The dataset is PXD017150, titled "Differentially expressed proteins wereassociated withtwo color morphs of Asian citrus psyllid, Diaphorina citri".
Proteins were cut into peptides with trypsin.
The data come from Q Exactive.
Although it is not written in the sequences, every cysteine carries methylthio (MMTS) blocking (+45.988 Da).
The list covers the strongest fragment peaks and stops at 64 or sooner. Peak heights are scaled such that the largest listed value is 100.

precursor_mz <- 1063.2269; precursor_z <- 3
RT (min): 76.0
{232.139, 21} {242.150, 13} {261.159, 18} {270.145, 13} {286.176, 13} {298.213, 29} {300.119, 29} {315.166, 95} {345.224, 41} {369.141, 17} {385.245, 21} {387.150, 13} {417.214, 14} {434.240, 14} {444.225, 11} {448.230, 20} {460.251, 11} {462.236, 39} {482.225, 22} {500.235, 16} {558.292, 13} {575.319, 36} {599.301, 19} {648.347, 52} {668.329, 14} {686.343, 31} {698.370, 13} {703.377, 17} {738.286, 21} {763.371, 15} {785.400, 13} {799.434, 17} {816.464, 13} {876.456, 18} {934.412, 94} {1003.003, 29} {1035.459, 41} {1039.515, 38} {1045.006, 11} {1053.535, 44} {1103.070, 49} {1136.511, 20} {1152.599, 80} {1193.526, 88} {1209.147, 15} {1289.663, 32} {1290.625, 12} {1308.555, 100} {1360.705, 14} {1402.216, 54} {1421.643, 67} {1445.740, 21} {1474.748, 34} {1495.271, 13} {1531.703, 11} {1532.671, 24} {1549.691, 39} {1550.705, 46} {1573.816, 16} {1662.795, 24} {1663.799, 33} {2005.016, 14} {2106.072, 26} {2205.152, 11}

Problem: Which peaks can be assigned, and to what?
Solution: 448.23 y3 | 648.35 y5 | 763.37 y6 | 876.46 y7 | 1039.52 y8 | 1152.60 y9 | 1289.66 y10 | 1360.71 y11 | 1474.75 y12 | 1573.82 y13 | 2005.02 y18 | 1003.00 y18++ | 2106.07 y19 | 1053.54 y19++ | 2205.15 y20 | 1103.07 y20++ | 1209.15 y22++ | 1402.22 y26++ | 1445.74 y27++ | 1495.27 y28++ | 298.21 b3 | 385.25 b4 | 286.18 int. VVS | 300.12 int. SPD | 387.15 int. SPDS | 500.24 int. PDSSI | 599.30 int. PDSSIV

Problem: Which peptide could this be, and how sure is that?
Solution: VVVSPDSSIVVTGSSSLVNAHLYLDSISWR
Confidence: firm, 99%
Could also be: none

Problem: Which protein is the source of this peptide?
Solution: Uncharacterized protein LOC113469268 (LOC113469268, A0A3Q0J7F0), residues 435 to 464.

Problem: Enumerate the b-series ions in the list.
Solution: b3 and b4.

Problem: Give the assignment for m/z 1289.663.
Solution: m/z 1289.663 is identified as y10, representing the last 10 residues (HLYLDSISWR), charge 1+.

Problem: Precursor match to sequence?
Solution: Calculated m/z: 1063.2260; error: +0.9 ppm.